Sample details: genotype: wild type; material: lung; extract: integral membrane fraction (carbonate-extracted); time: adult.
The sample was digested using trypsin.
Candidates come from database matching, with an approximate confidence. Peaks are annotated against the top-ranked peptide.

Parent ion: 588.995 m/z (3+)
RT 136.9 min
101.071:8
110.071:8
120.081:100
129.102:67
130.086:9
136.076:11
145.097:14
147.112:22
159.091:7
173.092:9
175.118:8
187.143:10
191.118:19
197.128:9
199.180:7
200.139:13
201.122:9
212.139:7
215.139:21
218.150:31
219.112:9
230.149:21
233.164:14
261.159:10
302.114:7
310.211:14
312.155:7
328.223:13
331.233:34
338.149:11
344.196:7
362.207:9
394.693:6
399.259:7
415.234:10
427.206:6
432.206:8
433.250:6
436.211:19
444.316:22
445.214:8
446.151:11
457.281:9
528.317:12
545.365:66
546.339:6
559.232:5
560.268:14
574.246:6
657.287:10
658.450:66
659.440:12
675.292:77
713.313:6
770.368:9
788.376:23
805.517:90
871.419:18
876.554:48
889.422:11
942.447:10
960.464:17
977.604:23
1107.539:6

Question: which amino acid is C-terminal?
That is lysine (K).

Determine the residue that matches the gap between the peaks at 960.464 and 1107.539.
Peak-to-peak difference 147.075; matches phenylalanine (F), residue mass 147.068.

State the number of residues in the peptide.
Residues: 17.

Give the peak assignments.
147.112 [y1 +K]; 218.150 [y2 +A]; 331.233 [y3 +L]; 444.316 [y4 +L]; 545.365 [y5 +T]; 658.450 [y6 +L]; 805.517 [y7 +F]; 876.554 [y8 +A]; 977.604 [y9 +T]; 230.149 [b2 +TK]; 432.206 [b4 +SN[Deamidated]]; 560.268 [b6 +GA]; 675.292 [b7 +D]; 338.149 [b7++]; 788.376 [b8 +L]; 394.693 [b8++]; 889.422 [b9 +T]; 445.214 [b9++]; 960.464 [b10 +A]; 1107.539 [b11 +F]; 129.102 [y1-H2O]; 130.086 [y1-NH3]; 200.139 [y2-H2O]; 201.122 [y2-NH3]; 212.139 [b2-H2O]; 657.287 [b7-H2O]; 770.368 [b8-H2O]; 871.419 [b9-H2O]; 436.211 [b9-H2O++]; 942.447 [b10-H2O]; 145.097 [internal TA-CO]; 173.092 [internal TA]; 187.143 [internal LT-CO]; 191.118 [internal AF-CO]; 197.128 [internal LT-H2O]; 215.139 [internal LT]; 219.112 [internal AF]; 233.164 [internal FL-CO]; 261.159 [internal FL]; 310.211 [internal LTL-H2O]; 328.223 [internal LTL]; 344.196 [internal FLT-H2O]; 362.207 [internal FLT]; 399.259 [internal TLLA]; 120.081 [imm. F]

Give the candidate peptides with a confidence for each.
TKSN[Deamidated]GADLTAFLTLLAK 95%

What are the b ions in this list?
b2, b4, b6, b7, b8, b9, b10 and b11.

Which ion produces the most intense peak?
m/z 120.081 is assigned as imm. F, that is, the immonium ion of phenylalanine.

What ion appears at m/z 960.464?
m/z 960.464 is due to b10, that is, the first 10 residues (TKSNGADLTA), charge 1+.

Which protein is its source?
Spectrin alpha chain, erythrocytic 1 (Spta1, P08032), residues 1949 to 1965.